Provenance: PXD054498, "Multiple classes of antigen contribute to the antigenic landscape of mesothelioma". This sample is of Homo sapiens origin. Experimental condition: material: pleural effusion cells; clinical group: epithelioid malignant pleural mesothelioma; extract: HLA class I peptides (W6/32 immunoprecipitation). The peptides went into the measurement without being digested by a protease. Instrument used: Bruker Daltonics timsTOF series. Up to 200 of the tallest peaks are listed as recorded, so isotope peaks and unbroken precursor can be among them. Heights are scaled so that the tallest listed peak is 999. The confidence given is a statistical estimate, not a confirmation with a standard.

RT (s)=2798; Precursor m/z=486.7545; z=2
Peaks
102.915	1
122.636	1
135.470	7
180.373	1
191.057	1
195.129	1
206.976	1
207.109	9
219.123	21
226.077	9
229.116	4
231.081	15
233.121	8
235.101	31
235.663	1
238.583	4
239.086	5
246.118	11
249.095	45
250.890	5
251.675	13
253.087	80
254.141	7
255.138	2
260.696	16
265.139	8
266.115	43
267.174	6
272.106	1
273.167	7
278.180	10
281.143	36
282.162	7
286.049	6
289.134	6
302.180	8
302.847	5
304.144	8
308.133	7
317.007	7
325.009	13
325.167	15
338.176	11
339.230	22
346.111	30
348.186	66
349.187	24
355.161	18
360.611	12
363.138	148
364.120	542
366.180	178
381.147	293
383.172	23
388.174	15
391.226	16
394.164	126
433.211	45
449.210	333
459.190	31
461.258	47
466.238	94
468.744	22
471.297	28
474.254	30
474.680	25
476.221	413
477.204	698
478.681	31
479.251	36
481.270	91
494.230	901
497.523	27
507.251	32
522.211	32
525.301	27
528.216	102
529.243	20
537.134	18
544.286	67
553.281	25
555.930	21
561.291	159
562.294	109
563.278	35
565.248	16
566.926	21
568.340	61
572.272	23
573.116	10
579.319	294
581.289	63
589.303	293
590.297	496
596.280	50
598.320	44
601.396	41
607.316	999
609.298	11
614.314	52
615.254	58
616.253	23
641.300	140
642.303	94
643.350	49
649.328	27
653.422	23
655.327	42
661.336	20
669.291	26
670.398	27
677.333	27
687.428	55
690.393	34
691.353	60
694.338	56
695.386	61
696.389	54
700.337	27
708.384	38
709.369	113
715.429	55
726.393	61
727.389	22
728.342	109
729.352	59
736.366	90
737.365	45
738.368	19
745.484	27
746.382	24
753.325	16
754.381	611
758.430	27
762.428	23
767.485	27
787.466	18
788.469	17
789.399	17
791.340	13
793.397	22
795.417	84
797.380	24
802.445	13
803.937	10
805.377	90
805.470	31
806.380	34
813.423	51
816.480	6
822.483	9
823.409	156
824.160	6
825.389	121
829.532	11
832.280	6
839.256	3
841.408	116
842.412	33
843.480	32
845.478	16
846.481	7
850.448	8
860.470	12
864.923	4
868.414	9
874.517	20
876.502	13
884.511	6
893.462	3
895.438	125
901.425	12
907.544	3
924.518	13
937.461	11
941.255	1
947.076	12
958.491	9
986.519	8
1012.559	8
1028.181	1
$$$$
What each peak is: 207.109 = internal FS-CO, 229.116 = internal DL, 235.101 = internal FS, 249.095 = b2-NH3, 253.087 = internal HD, 348.186 = y3-H2O, 349.187 = y3-H2O M+1, 363.138 = b3-H2O, 364.120 = b3-NH3, 381.147 = b3, 466.238 = a4, 476.221 = b4-H2O, 477.204 = b4-NH3, 479.251 = internal HDLI, 494.230 = b4, 579.319 = a5, 589.303 = b5-H2O, 607.316 = b5, 726.393 = a6, 727.389 = a6 M+1, 736.366 = b6-H2O, 737.365 = b6-H2O M+1, 738.368 = b6-H2O M+2, 754.381 = b6, 813.423 = a7, 823.409 = b7-H2O, 841.408 = b7, 842.412 = b7 M+1
Matches:
#1 QHDLIFSL [probable, 90%]
#2 FAFITSSSL [outside chance, 5%]
The evidence is split between these peptides.
Modifications: none | Elemental formula: C45H69N11O13 | Intensity explained: 54% | Cleavages seen: 5 of 7 | Measured neutral mass: 971.494 Da | Order taken from the database: Q1-D3